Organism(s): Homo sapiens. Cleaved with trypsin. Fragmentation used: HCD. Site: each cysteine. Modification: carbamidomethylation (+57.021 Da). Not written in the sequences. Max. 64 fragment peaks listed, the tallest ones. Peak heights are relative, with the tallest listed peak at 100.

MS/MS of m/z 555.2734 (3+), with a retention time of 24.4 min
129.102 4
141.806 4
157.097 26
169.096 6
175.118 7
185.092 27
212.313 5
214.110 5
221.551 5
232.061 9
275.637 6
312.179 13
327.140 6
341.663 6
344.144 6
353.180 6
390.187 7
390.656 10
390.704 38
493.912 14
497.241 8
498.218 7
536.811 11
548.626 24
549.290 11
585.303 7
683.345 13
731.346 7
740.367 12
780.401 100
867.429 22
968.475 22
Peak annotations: y1 +R 175.118; y2 +H 312.179; y5 +ELE 683.345; y6 +P 780.401; y6^2+ 390.704; y7 +S 867.429; y8 +T 968.475; y14^2+ 740.367; y14^3+ 493.912; b2 +PS 185.092; b4 +PA 353.180; b6 +GS 497.241; y14-H2O^2+ 731.346; a2 157.097; internal-PA 169.096
Interpretation: PSPAGSAQTSPELEHR - near certain, 99%
PTMs: none
Chemical formula: C69H110N22O26
Calculated mass: 1662.7962 Da
Precursor error: +1.3 ppm
Matched intensity: 71%
Backbone bonds with an ion: 9 of 15
Protein: Transmembrane protein 266 (TMEM266, Q2M3C6)
Residues: 458-473
Stretches of unproven order: P1-S2, P3-A4, G5-S6, A7-Q8, E12-E14